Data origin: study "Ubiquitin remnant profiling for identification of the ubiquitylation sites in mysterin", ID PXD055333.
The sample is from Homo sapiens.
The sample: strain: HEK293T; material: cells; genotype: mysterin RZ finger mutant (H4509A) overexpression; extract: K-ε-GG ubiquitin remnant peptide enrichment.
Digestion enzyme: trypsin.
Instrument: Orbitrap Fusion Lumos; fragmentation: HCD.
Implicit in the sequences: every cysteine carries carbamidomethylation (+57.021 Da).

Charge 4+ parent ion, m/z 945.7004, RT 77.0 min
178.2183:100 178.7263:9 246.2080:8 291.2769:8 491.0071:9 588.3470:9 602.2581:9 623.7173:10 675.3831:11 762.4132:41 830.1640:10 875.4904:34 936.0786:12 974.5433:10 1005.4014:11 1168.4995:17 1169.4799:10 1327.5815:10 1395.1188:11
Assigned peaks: 588.35 -> y6, 675.38 -> y7 +S, 762.41 -> y8 +S, 875.49 -> y9 +L, 1005.40 -> b8, 1168.50 -> b9 +Y, 936.08 -> b23+++, 1395.12 -> b23-NH3++
Possible peptides:
- EAMEHPYFYPVVK[+114.0429]EQSQPCADNAVLSSGLTAAR, tentative, 60%
- another sequence or form, tentative, 40%
Measured neutral mass: 3778.772 Da